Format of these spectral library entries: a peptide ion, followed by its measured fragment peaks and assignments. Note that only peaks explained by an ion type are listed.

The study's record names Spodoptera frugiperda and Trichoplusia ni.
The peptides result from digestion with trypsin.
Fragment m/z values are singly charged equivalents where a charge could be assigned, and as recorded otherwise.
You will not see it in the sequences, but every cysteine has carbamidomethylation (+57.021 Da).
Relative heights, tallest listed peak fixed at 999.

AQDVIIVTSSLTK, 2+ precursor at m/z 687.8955
129.10	311	y1-H2O
130.09	169	y1-NH3
147.11	239	y1
183.08	353	b2-NH3
200.10	631	b2
248.16	144	y2
298.10	184	b3-NH3
315.13	999	b3
328.19	195	internal DVI
343.16	67	internal QDV
361.24	76	y3
386.20	230	a4
397.17	71	b4-NH3
414.20	230	b4
441.27	116	internal DVII
448.28	120	y4
535.31	160	y5
636.36	299	y6
735.42	325	y7
848.51	504	y8
961.59	424	y9
1060.67	85	y10
1175.69	225	y11
Estimated probability: 99%

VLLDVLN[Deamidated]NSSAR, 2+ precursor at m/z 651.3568
158.09	74	y1-NH3
175.12	228	y1
185.16	999	a2
187.11	73	internal DV-CO
199.18	85	internal LL-CO
201.12	83	internal LD-CO
213.16	804	b2
215.10	54	internal DV
227.18	60	internal LL
229.12	143	internal LD
326.24	50	b3
328.19	206	internal LDV
342.20	184	internal LLD
413.28	57	a4
420.22	75	y4
441.27	174	b4
517.24	57	y5-NH3
534.26	803	y5
631.28	32	y6-H2O
632.26	73	y6-NH3
649.29	684	y6
762.37	658	y7
861.44	301	y8
976.47	407	y9
1071.54	37	y10-H2O
1089.55	332	y10
Estimated probability: 99%